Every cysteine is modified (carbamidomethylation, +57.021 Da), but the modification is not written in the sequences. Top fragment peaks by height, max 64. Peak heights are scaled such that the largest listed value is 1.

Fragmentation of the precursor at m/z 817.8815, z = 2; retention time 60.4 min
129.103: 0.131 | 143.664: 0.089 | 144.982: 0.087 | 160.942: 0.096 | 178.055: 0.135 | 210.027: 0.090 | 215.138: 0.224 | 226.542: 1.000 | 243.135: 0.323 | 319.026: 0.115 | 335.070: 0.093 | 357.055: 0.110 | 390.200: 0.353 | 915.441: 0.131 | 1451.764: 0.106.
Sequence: IEFTDNPEEAVKGAD
Certainty: 0.60
Other candidates: none found
Neutral mass: 1633.748 Da
Matched peaks: 915.44 y9, 243.14 b2, 390.20 b3, 215.14 a2

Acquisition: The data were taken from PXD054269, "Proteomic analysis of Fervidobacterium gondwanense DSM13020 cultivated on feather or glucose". The analysed material came from Fervidobacterium gondwanense DSM 13020. The sample: strain: DSM 13020; genome: CP126501. Proteolysis was carried out with trypsin. For these measurements the instrument was Orbitrap Exploris 480.